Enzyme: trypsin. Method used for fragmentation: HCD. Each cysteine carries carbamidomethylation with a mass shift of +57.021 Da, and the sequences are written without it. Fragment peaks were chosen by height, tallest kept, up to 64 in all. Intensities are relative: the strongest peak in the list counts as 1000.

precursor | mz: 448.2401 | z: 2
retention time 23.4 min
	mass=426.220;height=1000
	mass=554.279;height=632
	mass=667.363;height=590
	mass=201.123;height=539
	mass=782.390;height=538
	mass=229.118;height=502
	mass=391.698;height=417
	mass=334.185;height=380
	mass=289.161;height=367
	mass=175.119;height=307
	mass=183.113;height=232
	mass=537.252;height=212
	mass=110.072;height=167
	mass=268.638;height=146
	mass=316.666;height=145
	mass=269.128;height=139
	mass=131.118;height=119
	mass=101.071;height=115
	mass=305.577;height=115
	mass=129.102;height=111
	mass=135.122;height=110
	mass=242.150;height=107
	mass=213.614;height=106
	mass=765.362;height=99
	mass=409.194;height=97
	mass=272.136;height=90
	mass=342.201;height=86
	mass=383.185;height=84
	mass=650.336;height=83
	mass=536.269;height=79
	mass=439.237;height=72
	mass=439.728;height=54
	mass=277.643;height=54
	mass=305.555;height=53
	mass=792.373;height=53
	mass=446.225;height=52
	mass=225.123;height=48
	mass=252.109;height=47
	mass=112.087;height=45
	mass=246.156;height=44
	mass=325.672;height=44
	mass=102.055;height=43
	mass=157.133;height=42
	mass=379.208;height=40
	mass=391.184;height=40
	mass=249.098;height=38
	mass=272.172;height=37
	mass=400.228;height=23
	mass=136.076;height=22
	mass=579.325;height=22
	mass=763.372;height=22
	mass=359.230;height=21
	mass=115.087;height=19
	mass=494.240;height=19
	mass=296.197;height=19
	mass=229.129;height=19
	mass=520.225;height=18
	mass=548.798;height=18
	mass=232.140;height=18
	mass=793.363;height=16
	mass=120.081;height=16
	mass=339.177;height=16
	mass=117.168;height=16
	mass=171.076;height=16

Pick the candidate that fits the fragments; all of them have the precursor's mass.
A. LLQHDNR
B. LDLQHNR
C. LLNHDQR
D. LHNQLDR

B fits best. Matched b and y fragment ions: 4 for A, 11 for B, 3 for C and 3 for D.

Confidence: secure
Annotated peaks:
101.071,imm. Q
110.072,imm. H
112.087,imm. R-NH3
175.119,y1
201.123,a2
229.118,b2
242.150,internal-LQ
252.109,internal-HN
269.128,y4-NH3²⁺
272.136,y2-NH3
277.643,y4²⁺
289.161,y2
325.672,y5-NH3²⁺
334.185,y5²⁺
342.201,b3
379.208,internal-LQH
383.185,y6-NH3²⁺
391.698,y6²⁺
409.194,y3-NH3
426.220,y3
439.237,parent-H2O²⁺
439.728,parent-NH3²⁺
536.269,y4-H2O
537.252,y4-NH3
554.279,y4
650.336,y5-NH3
667.363,y5
765.362,y6-NH3
782.390,y6